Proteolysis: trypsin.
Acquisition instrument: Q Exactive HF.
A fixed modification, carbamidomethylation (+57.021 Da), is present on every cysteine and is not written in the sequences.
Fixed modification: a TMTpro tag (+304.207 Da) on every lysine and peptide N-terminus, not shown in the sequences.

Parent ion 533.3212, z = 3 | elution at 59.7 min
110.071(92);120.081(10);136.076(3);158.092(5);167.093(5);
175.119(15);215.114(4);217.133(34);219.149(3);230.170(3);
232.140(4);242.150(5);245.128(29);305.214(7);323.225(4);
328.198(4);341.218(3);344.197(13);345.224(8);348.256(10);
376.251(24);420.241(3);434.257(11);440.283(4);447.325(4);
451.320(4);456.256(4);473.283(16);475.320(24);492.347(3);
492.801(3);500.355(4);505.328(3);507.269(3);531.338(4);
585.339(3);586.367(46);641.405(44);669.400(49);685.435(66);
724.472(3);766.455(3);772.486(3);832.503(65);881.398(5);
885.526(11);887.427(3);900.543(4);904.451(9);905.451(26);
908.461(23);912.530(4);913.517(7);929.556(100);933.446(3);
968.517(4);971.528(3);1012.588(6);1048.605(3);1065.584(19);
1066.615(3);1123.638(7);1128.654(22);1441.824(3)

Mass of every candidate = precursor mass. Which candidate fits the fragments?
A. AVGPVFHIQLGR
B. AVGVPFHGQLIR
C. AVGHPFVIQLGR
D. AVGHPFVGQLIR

AVGHPFVIQLGR, option C. Number of matched b and y ions: 10 for A, 7 for B, 16 for C and 13 for D.

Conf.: very high
Peak assignments: 110.071 Imm-H, 120.081 Imm-F, 158.092 y1-NH3+, 175.119 y1+, 215.114 y2-NH3+, 217.133 internal PF-CO, 232.140 y2+, 242.150 internal IQ, 245.128 internal PF, 305.214 tag ion, 328.198 y3-NH3+, 341.218 internal VIQ, 344.197 internal PFV, 345.224 y3+, 348.256 a1+, 376.251 b1+, 447.325 a2+, 456.256 y4-NH3+, 473.283 y4+, 475.320 b2+, 585.339 internal PFVIQ, 586.367 y5+, 641.405 a4+, 669.400 b4+, 685.435 y6+, 766.455 b5+, 832.503 y7+, 885.526 a6+, 912.530 y8-NH3+, 913.517 b6+, 929.556 y8+, 1012.588 b7+, 1066.615 y9+, 1123.638 y10+